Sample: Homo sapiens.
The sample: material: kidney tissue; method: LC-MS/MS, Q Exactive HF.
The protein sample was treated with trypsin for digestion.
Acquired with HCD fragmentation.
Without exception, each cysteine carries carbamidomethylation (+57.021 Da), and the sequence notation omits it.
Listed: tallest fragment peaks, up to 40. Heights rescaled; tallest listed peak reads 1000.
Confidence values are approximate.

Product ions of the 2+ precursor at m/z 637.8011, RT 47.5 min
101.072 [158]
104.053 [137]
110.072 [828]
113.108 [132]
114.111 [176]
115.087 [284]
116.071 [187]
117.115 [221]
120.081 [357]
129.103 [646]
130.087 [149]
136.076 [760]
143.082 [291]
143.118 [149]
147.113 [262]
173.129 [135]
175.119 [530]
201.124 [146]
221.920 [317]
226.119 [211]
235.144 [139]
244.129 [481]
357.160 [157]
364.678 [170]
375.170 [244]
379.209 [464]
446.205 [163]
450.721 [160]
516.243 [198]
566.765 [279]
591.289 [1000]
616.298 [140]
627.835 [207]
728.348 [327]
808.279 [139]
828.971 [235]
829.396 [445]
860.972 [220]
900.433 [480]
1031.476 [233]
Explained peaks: {"y1 +R": 175.119, "y3 +GF": 379.209, "y5 +PD": 591.289, "y6 +H": 728.348, "y6++": 364.678, "y7 +T": 829.396, "y8 +A": 900.433, "y8++": 450.721, "y9 +M": 1031.476, "y9++": 516.243, "y10++ +T": 566.765, "b1 +[Carbamyl]-V": 143.082, "b2 +T": 244.129, "b3 +M": 375.170, "b4 +A": 446.205, "b2-H2O": 226.119, "b3-H2O": 357.160, "a1": 115.087, "imm(M)": 104.053, "imm(H)": 110.072, "imm(F)": 120.081}
Best candidate: [Carbamyl]-VTMATHPDGFR (prob. 0.99)
Monoisotopic mass: 1273.5874 Da | Mass error: +0.2 ppm | Explained intensity: 62% | Organism: Homo sapiens